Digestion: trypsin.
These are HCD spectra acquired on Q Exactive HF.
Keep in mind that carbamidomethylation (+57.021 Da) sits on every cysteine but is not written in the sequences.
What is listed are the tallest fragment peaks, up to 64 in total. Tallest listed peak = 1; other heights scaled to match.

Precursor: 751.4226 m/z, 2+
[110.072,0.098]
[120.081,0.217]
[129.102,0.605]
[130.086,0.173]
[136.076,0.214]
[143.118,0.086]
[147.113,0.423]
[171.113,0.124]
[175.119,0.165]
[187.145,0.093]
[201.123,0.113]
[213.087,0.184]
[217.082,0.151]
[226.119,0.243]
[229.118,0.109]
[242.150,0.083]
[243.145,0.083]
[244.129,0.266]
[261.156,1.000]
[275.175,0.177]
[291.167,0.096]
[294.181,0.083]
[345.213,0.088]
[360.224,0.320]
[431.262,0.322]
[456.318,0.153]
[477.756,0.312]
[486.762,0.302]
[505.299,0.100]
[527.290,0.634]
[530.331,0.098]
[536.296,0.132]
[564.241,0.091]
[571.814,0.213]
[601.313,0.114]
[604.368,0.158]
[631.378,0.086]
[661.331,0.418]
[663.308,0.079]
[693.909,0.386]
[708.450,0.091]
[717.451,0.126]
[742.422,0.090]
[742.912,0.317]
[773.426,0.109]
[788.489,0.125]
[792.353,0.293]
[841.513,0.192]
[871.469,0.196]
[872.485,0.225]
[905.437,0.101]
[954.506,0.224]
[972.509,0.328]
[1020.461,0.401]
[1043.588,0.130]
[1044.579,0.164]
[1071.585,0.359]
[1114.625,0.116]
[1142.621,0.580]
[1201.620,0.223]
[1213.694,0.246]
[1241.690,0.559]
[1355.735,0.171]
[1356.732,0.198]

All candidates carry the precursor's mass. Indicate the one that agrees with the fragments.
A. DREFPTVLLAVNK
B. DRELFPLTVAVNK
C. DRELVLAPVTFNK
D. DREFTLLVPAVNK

Choice B (DRELFPLTVAVNK).

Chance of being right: 98%
Peaks accounted for:
120.081 → F immonium
129.102 → y(1)-H2O
130.086 → y(1)-NH3
143.118 → int(VA-CO)
147.113 → y(1)
171.113 → int(VA)
201.123 → int(TV)
243.145 → y(2)-H2O
244.129 → y(2)-NH3
261.156 → y(2)
360.224 → y(3)
431.262 → y(4)
477.756 → b(8)-H2O²⁺
486.762 → b(8)²⁺
527.290 → b(9)-H2O²⁺
530.331 → y(5)
536.296 → b(9)²⁺
571.814 → b(10)²⁺
631.378 → y(6)
661.331 → b(5)
693.909 → y(12)²⁺
742.422 → parent-H2O²⁺
742.912 → parent-NH3²⁺
841.513 → y(8)
871.469 → b(7)
954.506 → b(8)-H2O
972.509 → b(8)
1043.588 → a(9)
1071.585 → b(9)
1114.625 → a(10)
1142.621 → b(10)
1213.694 → y(11)-NH3
1241.690 → b(11)
1355.735 → b(12)
1356.732 → b(12) iso1